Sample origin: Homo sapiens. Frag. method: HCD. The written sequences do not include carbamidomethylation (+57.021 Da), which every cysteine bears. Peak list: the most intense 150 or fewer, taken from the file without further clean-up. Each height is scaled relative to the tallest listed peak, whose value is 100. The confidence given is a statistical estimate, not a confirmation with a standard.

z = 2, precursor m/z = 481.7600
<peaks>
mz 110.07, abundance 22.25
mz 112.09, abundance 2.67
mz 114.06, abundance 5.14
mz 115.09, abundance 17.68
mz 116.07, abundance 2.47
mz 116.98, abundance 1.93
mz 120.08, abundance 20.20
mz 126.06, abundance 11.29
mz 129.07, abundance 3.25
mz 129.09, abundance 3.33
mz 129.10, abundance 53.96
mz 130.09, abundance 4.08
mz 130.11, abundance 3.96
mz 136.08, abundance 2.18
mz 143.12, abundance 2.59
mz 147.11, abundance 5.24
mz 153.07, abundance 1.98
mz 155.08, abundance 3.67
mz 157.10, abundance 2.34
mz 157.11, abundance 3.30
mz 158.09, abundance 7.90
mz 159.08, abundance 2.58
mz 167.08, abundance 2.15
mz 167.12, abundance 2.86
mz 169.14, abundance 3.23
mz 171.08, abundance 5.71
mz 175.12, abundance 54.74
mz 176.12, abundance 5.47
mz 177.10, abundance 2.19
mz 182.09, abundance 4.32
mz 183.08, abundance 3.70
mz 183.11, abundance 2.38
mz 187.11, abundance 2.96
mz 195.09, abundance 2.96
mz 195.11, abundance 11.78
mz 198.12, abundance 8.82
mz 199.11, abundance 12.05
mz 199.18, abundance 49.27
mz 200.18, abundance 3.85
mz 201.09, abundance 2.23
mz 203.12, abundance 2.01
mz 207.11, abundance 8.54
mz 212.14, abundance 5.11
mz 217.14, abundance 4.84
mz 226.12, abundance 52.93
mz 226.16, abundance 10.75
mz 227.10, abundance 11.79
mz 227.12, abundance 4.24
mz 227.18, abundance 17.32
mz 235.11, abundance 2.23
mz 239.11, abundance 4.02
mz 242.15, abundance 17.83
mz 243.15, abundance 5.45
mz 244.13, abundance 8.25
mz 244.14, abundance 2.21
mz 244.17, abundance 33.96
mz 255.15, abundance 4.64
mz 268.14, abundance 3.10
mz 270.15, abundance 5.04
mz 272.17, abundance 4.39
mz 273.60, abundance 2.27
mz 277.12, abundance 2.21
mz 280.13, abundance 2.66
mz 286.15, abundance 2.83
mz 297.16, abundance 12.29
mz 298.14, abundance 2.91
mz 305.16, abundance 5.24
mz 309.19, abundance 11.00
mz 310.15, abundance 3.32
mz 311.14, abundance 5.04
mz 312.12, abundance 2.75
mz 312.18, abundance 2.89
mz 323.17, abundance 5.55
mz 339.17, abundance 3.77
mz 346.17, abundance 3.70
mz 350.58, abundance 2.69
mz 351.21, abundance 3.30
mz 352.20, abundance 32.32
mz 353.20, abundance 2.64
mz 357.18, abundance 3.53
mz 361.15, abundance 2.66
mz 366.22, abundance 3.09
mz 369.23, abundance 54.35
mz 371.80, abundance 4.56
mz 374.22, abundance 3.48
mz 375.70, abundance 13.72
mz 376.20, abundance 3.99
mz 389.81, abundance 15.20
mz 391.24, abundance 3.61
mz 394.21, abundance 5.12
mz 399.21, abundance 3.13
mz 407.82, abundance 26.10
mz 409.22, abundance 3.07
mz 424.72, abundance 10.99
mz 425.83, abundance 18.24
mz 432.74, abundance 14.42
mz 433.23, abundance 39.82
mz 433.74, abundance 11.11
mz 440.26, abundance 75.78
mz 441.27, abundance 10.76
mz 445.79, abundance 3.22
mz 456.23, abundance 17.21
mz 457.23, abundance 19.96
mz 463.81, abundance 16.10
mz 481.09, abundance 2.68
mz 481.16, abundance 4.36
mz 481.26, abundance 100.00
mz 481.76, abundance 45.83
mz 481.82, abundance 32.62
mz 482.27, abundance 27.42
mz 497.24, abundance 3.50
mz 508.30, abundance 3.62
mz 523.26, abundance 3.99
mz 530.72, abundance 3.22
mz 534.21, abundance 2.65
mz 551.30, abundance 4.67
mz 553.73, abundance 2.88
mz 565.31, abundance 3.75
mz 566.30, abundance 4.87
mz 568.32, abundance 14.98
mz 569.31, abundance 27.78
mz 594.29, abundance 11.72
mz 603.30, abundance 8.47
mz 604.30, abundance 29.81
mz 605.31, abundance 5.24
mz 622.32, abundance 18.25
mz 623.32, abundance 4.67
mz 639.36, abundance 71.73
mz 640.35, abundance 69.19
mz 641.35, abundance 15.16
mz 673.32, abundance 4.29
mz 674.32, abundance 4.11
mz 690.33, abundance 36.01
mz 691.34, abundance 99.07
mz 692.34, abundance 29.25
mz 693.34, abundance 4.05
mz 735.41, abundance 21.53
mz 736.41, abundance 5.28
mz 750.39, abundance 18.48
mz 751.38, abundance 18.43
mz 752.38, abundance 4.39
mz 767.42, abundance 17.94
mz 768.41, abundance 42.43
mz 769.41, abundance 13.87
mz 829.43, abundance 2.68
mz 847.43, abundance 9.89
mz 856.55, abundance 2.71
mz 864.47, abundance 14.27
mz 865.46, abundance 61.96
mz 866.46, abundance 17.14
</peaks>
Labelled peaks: y1 +R at 175.12, y2 +P at 272.17, y3 +P at 369.23, y4 +A at 440.26, y5 +Q[+0.9840] at 569.31, y6 +A at 640.35, y7 +Q at 768.41, y8 +P at 865.46, y8(2+) at 433.23, b2 +PP at 195.11, b3 +Q at 323.17, b4 +A at 394.21, b5 +Q[+0.9840] at 523.26, b6 +A at 594.29, b7 +P at 691.34, y1-H2O at 157.11, y1-NH3 at 158.09, y2-NH3 at 255.15, y3-H2O at 351.21, y3-NH3 at 352.20, y8-NH3(2+) at 424.72, b2-H2O at 177.10, b3-H2O at 305.16, b7-H2O at 673.32, a2 at 167.12, a4 at 366.22, a6 at 566.30, parent(2+) at 481.76, int PQA at 297.16, int Q[+0.9840]AP at 298.14, int PQAQ[+0.9840]A at 497.24, immonium R-NH3 at 112.09, y1 isotope at 176.12, y3-NH3 isotope at 353.20, y8(2+) isotope at 433.74, y4 isotope at 441.27, y6 isotope at 641.35, b7 isotope at 692.34, b7 2nd isotope at 693.34, y8 isotope at 866.46
Putative IDs:
- PPQAQ[+0.9840]APPR [98%]
Molecular formula: C42H67N13O13
Theoretical neutral mass: 961.4981 Da
Intensity explained: 40%
Protein match: Drebrin (DBN1, Q16643)
Location: 404-412
Protein's organism: Homo sapiens
Observed mass: 961.505 Da